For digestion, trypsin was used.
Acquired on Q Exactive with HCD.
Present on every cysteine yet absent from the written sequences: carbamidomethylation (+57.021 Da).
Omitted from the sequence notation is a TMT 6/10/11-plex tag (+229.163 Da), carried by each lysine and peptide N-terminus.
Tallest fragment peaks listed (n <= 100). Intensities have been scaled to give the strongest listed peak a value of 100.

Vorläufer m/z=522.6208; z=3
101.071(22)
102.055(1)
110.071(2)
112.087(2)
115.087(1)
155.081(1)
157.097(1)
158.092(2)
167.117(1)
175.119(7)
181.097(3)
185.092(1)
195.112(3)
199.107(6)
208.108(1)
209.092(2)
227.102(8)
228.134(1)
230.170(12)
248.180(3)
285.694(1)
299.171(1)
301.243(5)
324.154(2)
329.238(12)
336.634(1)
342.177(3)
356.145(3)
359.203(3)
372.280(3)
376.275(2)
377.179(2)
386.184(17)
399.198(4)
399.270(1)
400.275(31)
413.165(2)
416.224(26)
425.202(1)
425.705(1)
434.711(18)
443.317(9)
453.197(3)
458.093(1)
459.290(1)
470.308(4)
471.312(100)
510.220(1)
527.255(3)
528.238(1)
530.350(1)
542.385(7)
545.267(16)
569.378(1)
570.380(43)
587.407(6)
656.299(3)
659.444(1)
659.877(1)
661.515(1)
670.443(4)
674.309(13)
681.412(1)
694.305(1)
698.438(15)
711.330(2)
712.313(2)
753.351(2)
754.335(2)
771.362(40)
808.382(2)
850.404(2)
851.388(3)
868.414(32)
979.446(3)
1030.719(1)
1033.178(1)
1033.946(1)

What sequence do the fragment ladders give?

The precursor appears at m/z 522.6208 with charge 3+; its neutral mass is 1564.841 Da.

y series (read from the C-terminus; start 19.018, water plus a proton):
y1 175.119: +156.101 = R
y3 359.203: +184.084 = tentatively P + S, order unknown
y4 416.224: +57.021 = G
y5 545.267: +129.043 = E
y6 674.309: +129.042 = E
y7 771.362: +97.053 = P
y8 868.414: +97.052 = P
What remains between the final y ion and the whole peptide (MH+)? 697.43 = an unresolved gap

The b ladder begins at 1.007 (a proton) and is read from the N-terminus:
b1 329.238: +328.231 = V with the terminal +229.16
b2 400.275: +71.037 = A
b3 471.312: +71.037 = A
b4 570.380: +99.068 = V
b5 698.438: +128.058 = Q

Putting the steps together: VAAVQPPEEG<184.084>R. This is not a full sequence.

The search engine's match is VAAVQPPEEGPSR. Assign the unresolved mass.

184.084 = PS (calculated 184.085)
The peptide's calculated mass is 1564.841 Da.

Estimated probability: 99%
Explained peaks:
101.07 Q immonium
102.06 E immonium
112.09 R-NH3 immonium
155.08 int(GP)
157.10 int(PS-CO)
158.09 y1-NH3
167.12 int(PP-CO)
175.12 y1
185.09 int(PS)
195.11 int(PP)
199.11 int(PE-CO)
209.09 int(PE-H2O)
227.10 int(PE)
228.13 int(VQ)
230.17 intact tag
299.17 int(AVQ)
301.24 a1
324.15 int(PPE)
329.24 b1
342.18 y3-NH3
356.15 int(PEE)
359.20 y3
372.28 a2
377.18 y7-H2O^2+
386.18 y7^2+
399.20 y4-NH3
400.28 b2
413.17 int(PEEG)
416.22 y4
425.71 y8-H2O^2+
434.71 y8^2+
443.32 a3
453.20 int(PPEE)
471.31 b3
510.22 int(PPEEG)
527.26 y5-H2O
528.24 y5-NH3
542.39 a4
545.27 y5
570.38 b4
656.30 y6-H2O
670.44 a5
674.31 y6
681.41 b5-NH3
698.44 b5
753.35 y7-H2O
754.34 y7-NH3
771.36 y7
850.40 y8-H2O
851.39 y8-NH3
868.41 y8
979.45 y9-NH3